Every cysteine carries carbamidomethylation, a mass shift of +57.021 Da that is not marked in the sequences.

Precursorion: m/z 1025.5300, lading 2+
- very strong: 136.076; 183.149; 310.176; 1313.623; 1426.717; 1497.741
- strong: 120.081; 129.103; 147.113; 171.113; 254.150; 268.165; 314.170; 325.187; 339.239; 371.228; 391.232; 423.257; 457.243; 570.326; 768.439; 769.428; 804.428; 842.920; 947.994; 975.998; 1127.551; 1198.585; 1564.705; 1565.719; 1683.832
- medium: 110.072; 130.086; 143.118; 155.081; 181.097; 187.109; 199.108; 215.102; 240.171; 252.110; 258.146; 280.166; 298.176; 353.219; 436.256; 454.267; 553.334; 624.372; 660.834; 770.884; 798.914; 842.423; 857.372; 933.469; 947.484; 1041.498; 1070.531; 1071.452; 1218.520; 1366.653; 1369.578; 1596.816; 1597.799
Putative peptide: VGPISVAIDAGHESFLFYK 0.99
PTMs: none
Formula: C97H144N22O27
Calculated monoisotopic mass: 2049.0571 Da
Explained intensity: 66%
Cleavages seen: 17 of 18
Source protein: Procathepsin L (CTSL, P07711)
Location: 242-260
Ions assigned: 1497.741 y13+ | 136.076 Y immonium | 310.176 y2+ | 1313.623 y11+ | 1426.717 y12+ | 120.081 F immonium | 1127.551 y9+ | 1198.585 y10+ | 129.103 a2+ | 147.113 y1+ | 254.150 b3+ | 171.113 internal VA | 1683.832 y15+ | 804.428 y6+ | 457.243 y3+ | 975.998 y18++ | 371.228 internal ISVA | 268.165 internal GPI | 570.326 y4+ | 842.920 y15++ M+1 | 110.072 H immonium | 1070.531 y8+ | 298.176 internal PIS | 155.081 internal GP | 842.423 y15++ | 130.086 y1-NH3+ | 454.267 b5+ | 624.372 b7+ | 258.146 internal SVA | 143.118 internal VA-CO | 1596.816 y14+ | 280.166 internal PIS-H2O | 933.469 y7+ | 947.484 y17++ | 436.256 b5-H2O+ | 187.109 internal SV | 553.334 b6+ | 798.914 y14++

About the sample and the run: The biological source of the sample is Homo sapiens. Fragmentation used: HCD.